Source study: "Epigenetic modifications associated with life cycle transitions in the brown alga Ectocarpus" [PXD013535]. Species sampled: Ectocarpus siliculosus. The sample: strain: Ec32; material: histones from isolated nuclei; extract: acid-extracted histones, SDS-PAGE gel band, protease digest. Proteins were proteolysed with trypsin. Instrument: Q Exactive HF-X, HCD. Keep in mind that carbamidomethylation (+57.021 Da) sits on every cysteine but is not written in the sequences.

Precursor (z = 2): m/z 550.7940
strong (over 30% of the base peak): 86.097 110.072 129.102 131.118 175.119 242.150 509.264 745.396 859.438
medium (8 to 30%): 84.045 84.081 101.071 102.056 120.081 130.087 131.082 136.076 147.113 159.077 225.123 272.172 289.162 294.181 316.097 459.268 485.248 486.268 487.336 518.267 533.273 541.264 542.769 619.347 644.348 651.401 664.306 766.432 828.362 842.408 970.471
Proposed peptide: LQNTGQGLNR
Probability correct: 0.99
Modified residues: none; Error: +0.0 ppm; Matched intensity: 52%; Bonds covered: 6 of 9; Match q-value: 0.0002; From protein: B box-type domain-containing protein (Esi_0046_0133, D7G209); Position in protein: 535-544; Residues whose order the peaks leave open: L1-Q2, G5-Q6, G7-L8
Marked peaks: 84.05 = imm(Q-NH3) | 86.10 = imm(L/I) | 101.07 = imm(Q) | 131.08 = internal TG-CO | 159.08 = internal TG | 175.12 = y1+ | 225.12 = b2-NH3+ | 242.15 = b2+ | 289.16 = y2+ | 459.27 = y4+ | 485.25 = y9-H2O++ | 644.35 = y6+ | 745.40 = y7+ | 842.41 = y8-NH3+ | 859.44 = y8+ | 970.47 = y9-NH3+